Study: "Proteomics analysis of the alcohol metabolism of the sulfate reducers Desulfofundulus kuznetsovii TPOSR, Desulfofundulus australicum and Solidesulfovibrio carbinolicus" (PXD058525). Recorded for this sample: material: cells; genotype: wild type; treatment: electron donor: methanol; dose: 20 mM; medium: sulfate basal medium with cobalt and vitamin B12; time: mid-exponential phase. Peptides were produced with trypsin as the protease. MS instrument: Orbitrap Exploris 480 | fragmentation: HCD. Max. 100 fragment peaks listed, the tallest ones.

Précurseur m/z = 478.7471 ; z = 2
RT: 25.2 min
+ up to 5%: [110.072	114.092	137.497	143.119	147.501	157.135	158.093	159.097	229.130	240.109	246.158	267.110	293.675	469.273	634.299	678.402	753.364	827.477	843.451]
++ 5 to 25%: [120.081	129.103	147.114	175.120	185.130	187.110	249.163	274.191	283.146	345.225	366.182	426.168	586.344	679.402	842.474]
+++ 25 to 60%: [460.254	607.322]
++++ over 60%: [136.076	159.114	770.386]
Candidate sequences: {"SVYFDVAR": "very strong, 99%"}
Modifications: none
Monoisotopic mass: 955.4763 Da
Bonds covered: 6 of 7
From protein: cysteine synthase (C3Y92_06805, A0A4P6HZV0)
Location: 440-447
Neutral mass: 955.480 Da
Residues the ladder does not order: S1-V2
Interpreted peaks: 159.114 -> a2, 770.386 -> y6, 136.076 -> imm. Y, 607.322 -> y5, 460.254 -> y4, 187.110 -> b2, 345.225 -> y3, 175.120 -> y1, 120.081 -> imm. F, 426.168 -> int(YFD), 753.364 -> y6-NH3, 246.158 -> y2, 158.093 -> y1-NH3, 229.130 -> y2-NH3